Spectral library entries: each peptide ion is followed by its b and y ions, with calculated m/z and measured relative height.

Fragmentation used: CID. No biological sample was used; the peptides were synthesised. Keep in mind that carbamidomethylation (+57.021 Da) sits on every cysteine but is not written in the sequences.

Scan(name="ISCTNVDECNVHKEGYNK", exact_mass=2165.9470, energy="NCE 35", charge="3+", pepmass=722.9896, peaks=[
    (241.124,1,"y4++"),
    (261.156,1,"y2"),
    (361.154,2,"b3"),
    (369.693,1,"y6++"),
    (424.219,1,"y3"),
    (438.222,5,"y7++"),
    (462.202,3,"b4"),
    (481.241,4,"y4"),
    (487.756,3,"y8++"),
    (544.778,4,"y9++"),
    (576.245,4,"b5"),
    (610.283,4,"y5"),
    (624.793,13,"y10++"),
    (675.313,16,"b6"),
    (689.314,34,"y11++"),
    (715.295,17,"b12++"),
    (738.378,13,"y6"),
    (746.828,100,"y12++"),
    (790.340,6,"b7"),
    (872.375,2,"b15++"),
    (875.437,6,"y7"),
    (919.383,3,"b8"),
    (953.907,2,"b16++"),
    (974.505,3,"y8"),
    (1010.928,8,"b17++"),
    (1079.413,1,"b9"),
    (1088.548,1,"y9"),
    (1193.456,1,"b10"),
    (1248.579,1,"y10"),
    (1292.525,1,"b11"),
    (1377.622,1,"y11"),
    (1492.649,1,"y12")
])

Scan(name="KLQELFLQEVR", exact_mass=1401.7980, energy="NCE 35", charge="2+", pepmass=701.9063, peaks=[
    (242.186,10,"b2"),
    (274.187,35,"y2"),
    (370.245,7,"b3"),
    (380.224,1,"b6++"),
    (396.224,1,"y6++"),
    (403.230,15,"y3"),
    (499.287,8,"b4"),
    (517.287,1,"y8++"),
    (531.289,38,"y4"),
    (565.316,1,"b9++"),
    (581.317,3,"y9++"),
    (612.372,20,"b5"),
    (637.859,8,"y10++"),
    (644.373,55,"y5"),
    (759.440,17,"b6"),
    (791.441,100,"y6"),
    (872.524,17,"b7"),
    (904.525,67,"y7"),
    (1000.583,10,"b8"),
    (1033.568,62,"y8"),
    (1129.625,33,"b9"),
    (1161.626,73,"y9"),
    (1228.694,11,"b10"),
    (1274.710,45,"y10")
])

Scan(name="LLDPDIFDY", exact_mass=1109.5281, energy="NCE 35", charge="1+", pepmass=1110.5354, peaks=[
    (342.202,2,"b3"),
    (439.255,6,"b4"),
    (444.177,2,"y3"),
    (554.282,18,"b5"),
    (557.261,3,"y4"),
    (667.366,89,"b6"),
    (672.288,1,"y5"),
    (769.340,100,"y6"),
    (814.435,85,"b7"),
    (884.367,39,"y7"),
    (929.461,68,"b8"),
    (997.451,1,"y8")
])

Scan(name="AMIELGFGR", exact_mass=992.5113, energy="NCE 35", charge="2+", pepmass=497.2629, peaks=[
    (175.119,13,"y1"),
    (203.085,23,"b2"),
    (218.619,1,"y4++"),
    (232.140,10,"y2"),
    (275.161,1,"y5++"),
    (316.169,14,"b3"),
    (339.682,1,"y6++"),
    (379.209,21,"y3"),
    (396.224,53,"y7++"),
    (436.230,100,"y4"),
    (445.212,26,"b4"),
    (461.744,6,"y8++"),
    (549.314,44,"y5"),
    (558.296,56,"b5"),
    (615.317,15,"b6"),
    (678.357,59,"y6"),
    (762.385,10,"b7"),
    (791.441,69,"y7"),
    (819.407,3,"b8"),
    (922.482,1,"y8")
])

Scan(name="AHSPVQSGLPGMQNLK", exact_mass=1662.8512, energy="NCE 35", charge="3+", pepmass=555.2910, peaks=[
    (197.098,1,"b4++"),
    (209.103,1,"b2"),
    (246.632,1,"b5++"),
    (260.197,1,"y2"),
    (296.135,1,"b3"),
    (310.661,1,"b6++"),
    (317.173,1,"y5++"),
    (354.177,1,"b7++"),
    (374.240,8,"y3"),
    (382.688,7,"b8++"),
    (394.210,100,"y7++"),
    (439.230,76,"b9++"),
    (450.752,4,"y8++"),
    (479.263,2,"y9++"),
    (487.756,9,"b10++"),
    (492.257,2,"b5"),
    (502.298,2,"y4"),
    (516.267,7,"b11++"),
    (522.779,4,"y10++"),
    (581.787,2,"b12++"),
    (586.808,1,"y11++"),
    (620.315,2,"b6"),
    (633.339,4,"y5"),
    (645.817,3,"b13++"),
    (690.360,6,"y6"),
    (702.838,2,"b14++"),
    (707.347,2,"b7"),
    (728.385,1,"y14++"),
    (759.380,6,"b15++"),
    (764.369,14,"b8"),
    (787.413,94,"y7"),
    (796.914,1,"y15++"),
    (877.453,47,"b9"),
    (900.497,1,"y8"),
    (957.519,1,"y9"),
    (974.505,1,"b10"),
    (1044.551,1,"y10"),
    (1368.730,1,"y13")
])

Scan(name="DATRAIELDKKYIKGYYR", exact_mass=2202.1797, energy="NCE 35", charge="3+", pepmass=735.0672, peaks=[
    (251.126,1,"y3++"),
    (258.132,1,"b5++"),
    (288.119,1,"b3"),
    (338.182,2,"y2"),
    (343.685,2,"y5++"),
    (379.196,1,"b7++"),
    (400.227,1,"y6++"),
    (444.220,3,"b4"),
    (481.758,8,"y7++"),
    (493.251,1,"b9++"),
    (501.246,4,"y3"),
    (515.257,4,"b5"),
    (545.806,33,"y8++"),
    (557.299,3,"b10++"),
    (558.267,48,"y4"),
    (609.853,68,"y9++"),
    (621.346,35,"b11++"),
    (628.341,9,"b6"),
    (667.367,6,"y10++"),
    (686.362,43,"y5"),
    (702.878,33,"b12++"),
    (757.384,23,"b7"),
    (759.420,33,"b13++"),
    (788.430,3,"y12++"),
    (799.446,47,"y6"),
    (823.467,26,"b14++"),
    (844.972,4,"y13++"),
    (851.978,5,"b15++"),
    (870.468,21,"b8"),
    (880.491,7,"y14++"),
    (958.541,5,"y15++"),
    (962.509,83,"y7"),
    (985.495,100,"b9"),
    (1015.041,6,"b17++"),
    (1044.584,2,"y17++"),
    (1090.604,17,"y8"),
    (1113.590,26,"b10"),
    (1218.699,1,"y9"),
    (1241.685,4,"b11"),
    (1333.726,1,"y10"),
    (1404.748,1,"b12"),
    (1517.832,1,"b13")
])

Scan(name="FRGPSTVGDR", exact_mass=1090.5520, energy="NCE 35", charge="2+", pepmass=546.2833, peaks=[
    (175.119,31,"y1"),
    (273.145,2,"b5++"),
    (274.145,1,"y5++"),
    (290.146,1,"y2"),
    (304.177,24,"b2"),
    (317.661,1,"y6++"),
    (347.167,5,"y3"),
    (361.198,4,"b3"),
    (366.188,1,"y7++"),
    (373.203,1,"b7++"),
    (394.698,1,"y8++"),
    (446.236,10,"y4"),
    (458.251,6,"b4"),
    (459.227,4,"b9++"),
    (472.749,10,"y9++"),
    (547.283,1,"y5"),
    (634.315,7,"y6"),
    (646.331,6,"b6"),
    (731.368,15,"y7"),
    (745.399,16,"b7"),
    (788.390,86,"y8"),
    (802.421,5,"b8"),
    (917.448,100,"b9"),
    (944.491,4,"y9")
])

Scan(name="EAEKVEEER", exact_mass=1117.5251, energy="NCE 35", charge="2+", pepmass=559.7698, peaks=[
    (175.119,28,"y1"),
    (201.087,9,"b2"),
    (279.150,3,"b5++"),
    (281.627,1,"y4++"),
    (304.162,100,"y2"),
    (330.130,12,"b3"),
    (331.161,33,"y5++"),
    (395.209,35,"y6++"),
    (433.204,32,"y3"),
    (458.225,19,"b4"),
    (459.730,29,"y7++"),
    (495.249,64,"y8++"),
    (562.247,12,"y4"),
    (661.315,88,"y5"),
    (686.336,16,"b6"),
    (789.410,34,"y6"),
    (815.378,49,"b7"),
    (918.453,6,"y7"),
    (944.421,14,"b8"),
    (989.490,4,"y8")
])

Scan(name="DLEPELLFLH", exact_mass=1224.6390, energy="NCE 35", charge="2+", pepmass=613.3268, peaks=[
    (229.118,22,"b2"),
    (269.161,2,"y2"),
    (358.161,32,"b3"),
    (386.224,1,"y6++"),
    (416.229,19,"y3"),
    (434.750,18,"y7++"),
    (455.214,1,"b4"),
    (499.271,6,"y8++"),
    (529.313,9,"y4"),
    (555.813,1,"y9++"),
    (584.256,1,"b5"),
    (642.397,3,"y5"),
    (697.340,5,"b6"),
    (771.440,1,"y6"),
    (810.424,12,"b7"),
    (868.493,100,"y7"),
    (957.493,1,"b8"),
    (997.535,12,"y8"),
    (1070.577,1,"b9"),
    (1110.619,1,"y9")
])

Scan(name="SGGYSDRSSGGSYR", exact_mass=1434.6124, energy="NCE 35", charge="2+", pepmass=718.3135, peaks=[
    (202.082,1,"b3"),
    (338.182,4,"y2"),
    (362.156,1,"b7++"),
    (365.146,2,"b4"),
    (405.672,1,"b8++"),
    (425.214,1,"y3"),
    (435.215,100,"y8++"),
    (449.188,1,"b9++"),
    (452.178,1,"b5"),
    (482.236,3,"y4"),
    (492.728,2,"y9++"),
    (506.210,1,"b11++"),
    (536.244,3,"y10++"),
    (539.257,9,"y5"),
    (567.205,2,"b6"),
    (617.776,3,"y11++"),
    (626.289,16,"y6"),
    (631.258,1,"b13++"),
    (646.287,11,"y12++"),
    (674.797,3,"y13++"),
    (713.321,8,"y7"),
    (723.306,2,"b7"),
    (810.338,7,"b8"),
    (869.422,4,"y8"),
    (897.370,5,"b9"),
    (954.391,4,"b10"),
    (984.449,1,"y9"),
    (1011.413,12,"b11"),
    (1071.481,1,"y10"),
    (1098.445,11,"b12"),
    (1234.545,4,"y11"),
    (1261.508,14,"b13")
])

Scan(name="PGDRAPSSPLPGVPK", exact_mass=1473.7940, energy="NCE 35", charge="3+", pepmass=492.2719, peaks=[
    (147.113,4,"y1"),
    (155.081,7,"b2"),
    (172.121,1,"y3++"),
    (213.608,2,"b4++"),
    (244.166,84,"y2"),
    (249.127,32,"b5++"),
    (249.158,32,"y5++"),
    (270.108,9,"b3"),
    (297.653,8,"b6++"),
    (305.700,3,"y6++"),
    (341.169,23,"b7++"),
    (343.234,5,"y3"),
    (354.226,88,"y7++"),
    (384.685,67,"b8++"),
    (397.742,23,"y8++"),
    (400.255,11,"y4"),
    (426.210,5,"b4"),
    (433.212,84,"b9++"),
    (441.258,3,"y9++"),
    (497.247,77,"b5"),
    (497.308,77,"y5"),
    (538.280,10,"b11++"),
    (566.791,42,"b12++"),
    (594.299,3,"b6"),
    (603.354,17,"y12++"),
    (610.392,19,"y6"),
    (616.325,90,"b13++"),
    (660.867,27,"y13++"),
    (664.852,8,"b14++"),
    (681.331,18,"b7"),
    (689.378,100,"y14++"),
    (707.445,93,"y7"),
    (768.363,72,"b8"),
    (794.477,11,"y8"),
    (865.416,1,"b9"),
    (881.509,5,"y9"),
    (978.500,31,"b10"),
    (978.562,31,"y10"),
    (1132.575,1,"b12"),
    (1231.643,1,"b13")
])

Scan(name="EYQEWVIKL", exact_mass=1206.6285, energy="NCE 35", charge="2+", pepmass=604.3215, peaks=[
    (260.197,84,"y2"),
    (293.113,4,"b2"),
    (373.281,36,"y3"),
    (421.172,4,"b3"),
    (458.269,9,"y7++"),
    (472.349,50,"y4"),
    (538.774,39,"b8++"),
    (539.800,3,"y8++"),
    (550.214,5,"b4"),
    (658.429,29,"y5"),
    (736.294,14,"b5"),
    (787.471,30,"y6"),
    (835.362,27,"b6"),
    (915.530,17,"y7"),
    (948.446,100,"b7"),
    (1076.541,9,"b8"),
    (1078.593,1,"y8")
])

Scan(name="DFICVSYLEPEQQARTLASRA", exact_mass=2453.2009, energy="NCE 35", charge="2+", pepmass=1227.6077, peaks=[
    (333.188,1,"y3"),
    (376.187,2,"b3"),
    (404.225,2,"y4"),
    (517.309,3,"y5"),
    (536.217,2,"b4"),
    (551.310,5,"y10++"),
    (618.357,7,"y6"),
    (635.286,2,"b5"),
    (664.357,37,"y12++"),
    (722.318,2,"b6"),
    (728.879,2,"y13++"),
    (774.458,1,"y7"),
    (785.421,3,"y14++"),
    (845.495,2,"y8"),
    (866.952,4,"y15++"),
    (885.381,2,"b7"),
    (910.469,6,"y16++"),
    (960.003,8,"y17++"),
    (969.457,1,"b16++"),
    (973.554,2,"y9"),
    (998.465,3,"b8"),
    (1025.999,1,"b17++"),
    (1101.612,18,"y10"),
    (1105.033,1,"b19++"),
    (1127.508,4,"b9"),
    (1170.094,100,"y20++"),
    (1230.655,1,"y11"),
    (1327.708,24,"y12"),
    (1353.603,1,"b11"),
    (1456.750,1,"y13"),
    (1481.662,1,"b12"),
    (1569.834,1,"y14"),
    (1609.720,1,"b13"),
    (1680.757,1,"b14"),
    (1732.898,2,"y15"),
    (1819.930,1,"y16"),
    (1836.859,2,"b15"),
    (1918.998,1,"y17"),
    (1937.906,1,"b16")
])

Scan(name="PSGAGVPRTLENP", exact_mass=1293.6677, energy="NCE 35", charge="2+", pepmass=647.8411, peaks=[
    (185.092,1,"b2"),
    (230.114,2,"y2"),
    (242.114,2,"b3"),
    (313.151,7,"b4"),
    (359.156,1,"y3"),
    (365.198,1,"y6++"),
    (370.172,5,"b5"),
    (412.225,1,"b9++"),
    (413.725,1,"y7++"),
    (463.259,1,"y8++"),
    (468.767,2,"b10++"),
    (469.241,39,"b6"),
    (472.240,1,"y4"),
    (491.769,1,"y9++"),
    (527.288,1,"y10++"),
    (533.288,11,"b11++"),
    (555.799,1,"y11++"),
    (566.293,1,"b7"),
    (590.309,84,"b12++"),
    (599.315,10,"y12++"),
    (722.394,2,"b8"),
    (729.389,2,"y6"),
    (823.442,1,"b9"),
    (826.442,100,"y7"),
    (925.510,5,"y8"),
    (936.526,7,"b10"),
    (982.532,16,"y9"),
    (1053.569,3,"y10"),
    (1065.569,20,"b11"),
    (1110.590,9,"y11"),
    (1179.612,10,"b12"),
    (1197.622,4,"y12")
])